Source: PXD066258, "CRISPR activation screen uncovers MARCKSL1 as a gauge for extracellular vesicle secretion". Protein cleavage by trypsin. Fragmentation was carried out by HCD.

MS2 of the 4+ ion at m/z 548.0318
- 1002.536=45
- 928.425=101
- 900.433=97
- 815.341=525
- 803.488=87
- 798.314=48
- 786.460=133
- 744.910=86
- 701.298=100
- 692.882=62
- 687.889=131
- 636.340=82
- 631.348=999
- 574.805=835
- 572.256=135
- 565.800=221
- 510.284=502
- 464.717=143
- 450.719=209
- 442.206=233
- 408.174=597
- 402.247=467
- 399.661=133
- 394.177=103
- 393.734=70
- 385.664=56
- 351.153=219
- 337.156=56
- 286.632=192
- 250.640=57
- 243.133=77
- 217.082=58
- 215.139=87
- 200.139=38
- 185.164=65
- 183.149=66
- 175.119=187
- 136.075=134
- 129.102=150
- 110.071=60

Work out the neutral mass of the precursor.
2188.098 Da, obtained as 4 × (m/z − 1.00728).

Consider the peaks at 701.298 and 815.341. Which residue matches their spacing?
Gap of 114.043 observed, consistent with residue mass 114.043 for asparagine (N).

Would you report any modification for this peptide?
No, none to report.

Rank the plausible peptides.
YRHDENILESEPIVYRR - 0.99

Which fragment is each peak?
110.071 H immonium
136.075 Y immonium
175.119 y1
215.139 int(LE-CO)
217.082 int(ES)
243.133 int(LE)
286.632 b4²⁺
351.153 b5²⁺
393.734 y6-NH3²⁺
399.661 b6-NH3²⁺
402.247 y6²⁺
408.174 b6²⁺
464.717 b7²⁺
510.284 y8²⁺
565.800 y9-H2O²⁺
572.256 b4
574.805 y9²⁺
631.348 y10²⁺
687.889 y11²⁺
701.298 b5
744.910 y12²⁺
786.460 y6-NH3
798.314 b6-NH3
803.488 y6
815.341 b6
900.433 a7
928.425 b7
1002.536 y8-NH3

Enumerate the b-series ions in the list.
b4, b5, b6 and b7.

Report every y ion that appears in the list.
y1, y6, y8, y9, y10, y11 and y12.

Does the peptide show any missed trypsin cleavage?
2 skipped, after R2 and R16.